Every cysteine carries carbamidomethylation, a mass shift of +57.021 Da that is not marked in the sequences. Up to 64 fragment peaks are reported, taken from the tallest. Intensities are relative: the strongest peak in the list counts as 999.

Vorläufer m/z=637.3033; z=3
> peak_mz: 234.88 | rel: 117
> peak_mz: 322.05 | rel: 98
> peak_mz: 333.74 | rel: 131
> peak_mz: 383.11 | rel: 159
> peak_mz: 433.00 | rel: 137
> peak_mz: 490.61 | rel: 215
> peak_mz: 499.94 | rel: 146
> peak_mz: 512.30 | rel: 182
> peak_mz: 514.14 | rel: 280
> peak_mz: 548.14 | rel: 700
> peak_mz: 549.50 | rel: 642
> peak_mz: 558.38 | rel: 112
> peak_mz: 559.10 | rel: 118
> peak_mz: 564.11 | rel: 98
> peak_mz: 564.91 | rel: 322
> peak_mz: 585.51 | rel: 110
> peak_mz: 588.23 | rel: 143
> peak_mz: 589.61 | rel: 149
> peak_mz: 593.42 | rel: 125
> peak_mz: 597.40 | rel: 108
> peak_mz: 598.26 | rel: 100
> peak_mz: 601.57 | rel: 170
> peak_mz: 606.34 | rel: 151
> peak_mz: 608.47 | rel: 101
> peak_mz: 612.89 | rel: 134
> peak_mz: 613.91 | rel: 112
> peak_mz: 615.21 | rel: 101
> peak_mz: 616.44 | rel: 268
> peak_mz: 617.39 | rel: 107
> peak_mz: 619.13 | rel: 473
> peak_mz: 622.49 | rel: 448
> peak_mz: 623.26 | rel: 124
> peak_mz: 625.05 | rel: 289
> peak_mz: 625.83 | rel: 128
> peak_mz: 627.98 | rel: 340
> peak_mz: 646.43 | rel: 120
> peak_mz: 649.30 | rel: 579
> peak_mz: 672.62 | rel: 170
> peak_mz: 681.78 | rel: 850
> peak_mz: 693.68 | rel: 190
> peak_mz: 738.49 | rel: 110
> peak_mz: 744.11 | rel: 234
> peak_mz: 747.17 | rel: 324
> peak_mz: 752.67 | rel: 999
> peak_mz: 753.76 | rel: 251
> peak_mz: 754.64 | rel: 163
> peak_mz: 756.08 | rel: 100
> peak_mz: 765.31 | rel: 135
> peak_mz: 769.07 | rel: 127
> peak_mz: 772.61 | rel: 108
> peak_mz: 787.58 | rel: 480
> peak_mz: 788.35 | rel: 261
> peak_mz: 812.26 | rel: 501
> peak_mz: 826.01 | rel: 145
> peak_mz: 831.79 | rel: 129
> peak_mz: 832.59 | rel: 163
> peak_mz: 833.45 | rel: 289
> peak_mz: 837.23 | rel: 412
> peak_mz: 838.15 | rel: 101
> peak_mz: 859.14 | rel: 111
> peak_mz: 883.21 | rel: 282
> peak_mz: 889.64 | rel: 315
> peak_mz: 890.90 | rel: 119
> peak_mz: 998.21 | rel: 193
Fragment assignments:
b12++: 681.78
y4: 548.14
b10++: 549.50
y5: 649.30
y6: 812.26
y10++ or b11-H2O++: 622.49
y7: 883.21
b9++: 514.14
y8: 998.21
b7++: 383.11
y8++: 499.94
b7: 765.31
b6++: 333.74
y13++: 772.61
y2: 322.05
Interpretation: KTHNQGVFDAYTPEM[+15.9949]R
Confidence: 99%
Mods: oxidation on M15; Formula: C82H124N24O27S; Theoretical neutral mass: 1908.8788 Da; Precursor error: +4.8 ppm; Bond coverage: 9 of 15; Species: Trichococcus patagoniensis; Precursor neutral mass: 1908.888 Da; Residues the ladder does not order: K1-H3, N4-G6, P13-E14, M15-R16

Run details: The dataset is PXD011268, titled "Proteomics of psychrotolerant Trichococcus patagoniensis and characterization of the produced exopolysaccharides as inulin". The sample material stems from Trichococcus patagoniensis. Sample conditions: strain: DSM 18806T; material: cells; treatment: growth at 0 °C; extract: French press lysate, in-gel tryptic digest; fraction: gel slice c. Protein digestion was performed with trypsin. MS/MS on LTQ Orbitrap, fragmentation by CID. The fragment scans are low resolution (about ±0.5 m/z).